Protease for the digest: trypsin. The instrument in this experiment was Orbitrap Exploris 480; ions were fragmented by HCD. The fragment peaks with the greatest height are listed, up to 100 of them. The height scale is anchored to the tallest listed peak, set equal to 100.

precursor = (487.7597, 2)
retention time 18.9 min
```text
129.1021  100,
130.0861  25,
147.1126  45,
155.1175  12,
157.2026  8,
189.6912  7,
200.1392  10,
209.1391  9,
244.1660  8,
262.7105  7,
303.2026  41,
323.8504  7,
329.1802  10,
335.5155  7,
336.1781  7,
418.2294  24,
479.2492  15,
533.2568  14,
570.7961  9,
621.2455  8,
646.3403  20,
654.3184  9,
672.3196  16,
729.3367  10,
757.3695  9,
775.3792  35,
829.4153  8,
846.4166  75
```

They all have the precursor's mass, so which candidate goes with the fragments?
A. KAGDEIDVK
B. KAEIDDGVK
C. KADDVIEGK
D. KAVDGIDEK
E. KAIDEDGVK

KAEIDDGVK, listed as B. Series b and y, matched ions: 5 for A, 11 for B, 4 for C, 4 for D and 8 for E.

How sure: 0.99
Annotated peaks:
m/z 129.1021: y1-H2O
m/z 846.4166: y8
m/z 147.1126: y1
m/z 303.2026: y3
m/z 775.3792: y7
m/z 130.0861: y1-NH3
m/z 418.2294: y4
m/z 646.3403: y6
m/z 672.3196: b6
m/z 479.2492: prec-NH3^2
m/z 533.2568: y5
m/z 200.1392: b2
m/z 329.1802: b3
m/z 729.3367: b7
m/z 757.3695: y7-H2O